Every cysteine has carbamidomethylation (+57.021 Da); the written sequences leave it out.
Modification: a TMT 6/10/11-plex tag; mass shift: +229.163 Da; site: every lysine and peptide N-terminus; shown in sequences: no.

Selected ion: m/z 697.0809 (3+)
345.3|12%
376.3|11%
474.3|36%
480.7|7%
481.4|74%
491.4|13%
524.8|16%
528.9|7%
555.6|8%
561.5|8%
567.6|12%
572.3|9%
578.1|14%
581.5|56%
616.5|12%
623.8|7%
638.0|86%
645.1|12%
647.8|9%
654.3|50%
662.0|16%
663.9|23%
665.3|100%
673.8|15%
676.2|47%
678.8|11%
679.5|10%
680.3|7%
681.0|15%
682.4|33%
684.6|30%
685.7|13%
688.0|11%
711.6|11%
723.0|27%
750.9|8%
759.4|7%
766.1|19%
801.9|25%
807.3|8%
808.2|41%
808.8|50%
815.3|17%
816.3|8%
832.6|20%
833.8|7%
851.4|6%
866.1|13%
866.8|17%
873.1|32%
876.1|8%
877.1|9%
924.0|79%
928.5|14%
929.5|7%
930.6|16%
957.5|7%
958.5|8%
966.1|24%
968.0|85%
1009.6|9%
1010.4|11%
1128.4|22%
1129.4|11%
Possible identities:
* SATKDSLIIIDELGR (99%)
Modified residues: only the fixed ones; Elemental formula: C86[13C]8H163N21[15N]2O29; Calculated monoisotopic mass: 2088.2196 Da; Precursor mass error: +0.6 ppm; Intensity explained: 32%; Cleavages seen: 9 of 14; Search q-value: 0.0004; Source protein: DNA mismatch repair protein Msh2 (MSH2, P43246); Measured neutral mass: 2088.221 Da; Residues whose order the peaks leave open: S1-A2, T3-D5, L13-G14
Ion assignments: 345.3: y3, 474.3: y4, 481.4: b5^2, 524.8: b6^2, 581.5: b7^2, 638.0: b8^2, 750.9: b10^2, 808.8: b11^2, 815.3: y7, 816.3: y7 M+1, 851.4: y13^2, 873.1: b12^2, 928.5: y8, 958.5: b14^2, 1128.4: y10, 1129.4: y10 M+1

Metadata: The origin of the sample is Homo sapiens. The sample: run type: fraction series; material: hiPSC-derived pancreatic endocrine cells and adult pancreatic islets (mixed in TMT pool); extract: basic pH reversed-phase peptide fraction. Digestion enzyme: trypsin. The instrument in this experiment was Orbitrap Fusion; ions were fragmented by CID. Fragments were measured at unit resolution, so match them within 0.5 m/z.